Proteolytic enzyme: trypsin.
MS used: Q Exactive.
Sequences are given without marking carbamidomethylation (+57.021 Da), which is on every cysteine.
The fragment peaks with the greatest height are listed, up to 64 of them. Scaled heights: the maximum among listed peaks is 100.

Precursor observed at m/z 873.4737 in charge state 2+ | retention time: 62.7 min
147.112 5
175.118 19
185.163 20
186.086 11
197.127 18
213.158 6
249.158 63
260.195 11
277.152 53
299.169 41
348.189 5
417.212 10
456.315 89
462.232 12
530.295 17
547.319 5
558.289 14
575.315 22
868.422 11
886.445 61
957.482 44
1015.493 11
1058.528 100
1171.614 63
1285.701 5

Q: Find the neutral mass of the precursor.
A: Take the m/z, subtract 1.00728, multiply what remains by 2, and you get 1744.933 Da.

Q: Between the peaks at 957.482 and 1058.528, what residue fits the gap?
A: Observed 101.046, residue mass 101.048, matched to threonine (T).

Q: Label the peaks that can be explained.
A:
| m/z | ion |
|---|---|
| 147.11 | y1+ |
| 260.20 | y2+ |
| 456.32 | y4+ |
| 886.45 | y8+ |
| 957.48 | y9+ |
| 1058.53 | y10+ |
| 1171.61 | y11+ |
| 277.15 | b2+ |
| 348.19 | b3+ |
| 462.23 | b4+ |
| 575.32 | b5+ |
| 558.29 | b5-NH3+ |
| 1015.49 | b10-NH3+ |
| 249.16 | a2+ |
| 547.32 | a5+ |
| 185.16 | VI-CO internal |
| 186.09 | AN internal |
| 197.13 | PV internal |
| 213.16 | VI internal |
| 299.17 | LAN internal |

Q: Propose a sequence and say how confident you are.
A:
1) YLANLLTAGDEEPVIK 0.99

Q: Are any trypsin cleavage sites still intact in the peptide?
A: No missed sites.

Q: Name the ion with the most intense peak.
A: That's y10+ at m/z 1058.528, in other words the last 10 residues (TAGDEEPVIK), charge 1+.

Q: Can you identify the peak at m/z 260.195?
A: It is y2+ at m/z 260.195: the last 2 residues (IK), charge 1+.

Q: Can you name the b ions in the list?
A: b2, b3, b4 and b5.